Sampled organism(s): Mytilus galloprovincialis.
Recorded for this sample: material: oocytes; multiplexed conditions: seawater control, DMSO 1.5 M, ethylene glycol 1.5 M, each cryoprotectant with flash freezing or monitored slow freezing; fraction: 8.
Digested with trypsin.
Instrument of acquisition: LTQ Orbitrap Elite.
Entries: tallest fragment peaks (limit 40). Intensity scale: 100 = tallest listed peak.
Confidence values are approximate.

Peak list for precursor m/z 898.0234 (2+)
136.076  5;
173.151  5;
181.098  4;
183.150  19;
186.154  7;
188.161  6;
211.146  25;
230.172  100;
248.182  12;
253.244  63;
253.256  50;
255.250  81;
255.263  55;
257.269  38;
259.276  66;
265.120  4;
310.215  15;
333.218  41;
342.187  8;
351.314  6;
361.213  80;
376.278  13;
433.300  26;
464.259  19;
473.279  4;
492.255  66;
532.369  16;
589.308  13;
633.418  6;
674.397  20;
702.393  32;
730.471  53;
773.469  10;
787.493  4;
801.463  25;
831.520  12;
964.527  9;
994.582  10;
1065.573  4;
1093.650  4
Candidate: [TMT6plex]-MMPIVYTPTVGK[TMT6plex]
How sure: confident, 99%
Next best: none found
Formula: C77[13C]8H141N15[15N]2O20S2 | Theoretical neutral mass: 1794.0189 Da | Error: +7.4 ppm | Backbone bonds with an ion: 11 of 11 | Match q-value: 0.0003 | Neutral mass: 1794.032 Da
Peak labels:
136.076  5 <immonium Y>;
173.151  5 <unassigned>;
181.098  4 <unassigned>;
183.150  19 <internal-PI-CO>;
186.154  7 <unassigned>;
188.161  6 <unassigned>;
211.146  25 <internal-PI>;
230.172  100 <tag ion>;
248.182  12 <unassigned>;
253.244  63 <unassigned>;
253.256  50 <unassigned>;
255.250  81 <unassigned>;
255.263  55 <unassigned>;
257.269  38 <unassigned>;
259.276  66 <unassigned>;
265.120  4 <internal-YT>;
310.215  15 <internal-PIV>;
333.218  41 <a1>;
342.187  8 <internal-MPI>;
351.314  6 <unassigned>;
361.213  80 <b1>;
376.278  13 <y1>;
433.300  26 <y2>;
464.259  19 <a2>;
473.279  4 <internal-PIVY>;
492.255  66 <b2>;
532.369  16 <y3>;
589.308  13 <b3>;
633.418  6 <y4>;
674.397  20 <a4>;
702.393  32 <b4>;
730.471  53 <y5>;
773.469  10 <a5>;
787.493  4 <unassigned>;
801.463  25 <b5>;
831.520  12 <y6>;
964.527  9 <b6>;
994.582  10 <y7>;
1065.573  4 <b7>;
1093.650  4 <y8>